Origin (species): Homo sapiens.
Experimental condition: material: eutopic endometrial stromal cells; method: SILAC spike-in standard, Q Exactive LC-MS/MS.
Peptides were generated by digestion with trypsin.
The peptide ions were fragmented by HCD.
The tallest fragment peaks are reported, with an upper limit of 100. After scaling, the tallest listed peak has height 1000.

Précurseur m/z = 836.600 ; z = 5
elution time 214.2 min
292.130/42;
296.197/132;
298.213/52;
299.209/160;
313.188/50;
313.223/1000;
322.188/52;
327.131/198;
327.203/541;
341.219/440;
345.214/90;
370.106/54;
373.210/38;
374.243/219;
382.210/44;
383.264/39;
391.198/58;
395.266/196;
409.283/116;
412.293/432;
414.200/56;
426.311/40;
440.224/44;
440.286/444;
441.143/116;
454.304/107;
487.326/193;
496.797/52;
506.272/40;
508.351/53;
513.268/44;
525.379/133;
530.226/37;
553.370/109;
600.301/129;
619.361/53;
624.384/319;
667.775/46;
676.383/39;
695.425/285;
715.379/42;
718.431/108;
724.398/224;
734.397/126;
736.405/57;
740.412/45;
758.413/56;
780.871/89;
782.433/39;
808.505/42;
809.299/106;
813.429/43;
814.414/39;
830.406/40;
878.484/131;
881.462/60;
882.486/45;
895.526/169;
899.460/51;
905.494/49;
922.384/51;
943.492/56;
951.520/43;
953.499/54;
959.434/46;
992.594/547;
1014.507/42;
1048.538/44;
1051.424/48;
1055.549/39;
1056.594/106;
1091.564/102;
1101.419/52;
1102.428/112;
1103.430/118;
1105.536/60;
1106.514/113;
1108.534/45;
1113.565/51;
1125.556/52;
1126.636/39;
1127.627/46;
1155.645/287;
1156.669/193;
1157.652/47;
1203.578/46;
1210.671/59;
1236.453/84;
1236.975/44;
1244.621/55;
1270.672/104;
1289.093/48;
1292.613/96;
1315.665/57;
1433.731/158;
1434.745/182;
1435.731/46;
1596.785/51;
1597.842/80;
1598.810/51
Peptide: LGGIVLPNDGQC[Carbamidomethyl]HLENNMYTMSHYYDYPSIAHLVQK isolated at M+1
Assignment confidence: 0.70
Peak identities: {"y3+": 374.243, "y4+": 487.326, "y5+": 624.384, "y6+": 695.425, "y7+": 808.505, "y8+": 895.526, "y9+": 992.594, "y9++": 496.797, "y10+": 1155.645, "y11+": 1270.672, "y12+": 1433.731, "y13+": 1596.785, "y18++": 1108.534, "b4+": 341.219, "b5+": 440.286, "b6+": 553.370, "a4+": 313.223, "a5+": 412.293, "a6+": 525.379, "int. IAH": 322.188, "int. PND": 327.131, "int. GGIV": 327.203, "int. GIVL": 383.264, "int. PSIAH": 506.272, "y12+ isotope": 1434.745}